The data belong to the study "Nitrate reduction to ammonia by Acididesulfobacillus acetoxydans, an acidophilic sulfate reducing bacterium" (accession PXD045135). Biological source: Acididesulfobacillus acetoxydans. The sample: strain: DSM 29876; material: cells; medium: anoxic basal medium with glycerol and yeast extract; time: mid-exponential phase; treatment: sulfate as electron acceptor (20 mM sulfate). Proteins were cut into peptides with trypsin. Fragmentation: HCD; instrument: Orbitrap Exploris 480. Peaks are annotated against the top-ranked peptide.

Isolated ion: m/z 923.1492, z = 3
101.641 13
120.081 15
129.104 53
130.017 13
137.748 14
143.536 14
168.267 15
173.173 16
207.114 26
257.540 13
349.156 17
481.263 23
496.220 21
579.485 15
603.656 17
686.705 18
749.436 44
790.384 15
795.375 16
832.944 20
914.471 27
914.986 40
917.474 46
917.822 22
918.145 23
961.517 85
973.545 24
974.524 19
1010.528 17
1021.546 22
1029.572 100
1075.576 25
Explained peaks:
749.436 y6+
961.517 y8+
481.263 y8++
1075.576 y9+
1029.572 y17++
349.156 b3+
496.220 b4+
129.104 y1-H2O+
207.114 a2+
917.474 precursor-NH3+++
120.081 immonium F
ID: SFNFVDPRPYIKDINPDFPTRTK
Probability: 0.90
Could also be: -
Cleavages seen: 6 of 22; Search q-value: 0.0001; Organism: Acididesulfobacillus acetoxydans; Measured neutral mass: 2766.426 Da; Order not fixed by the main ion series: S1-N3, V5-D6, P7-I14, P16-D17, F18-K23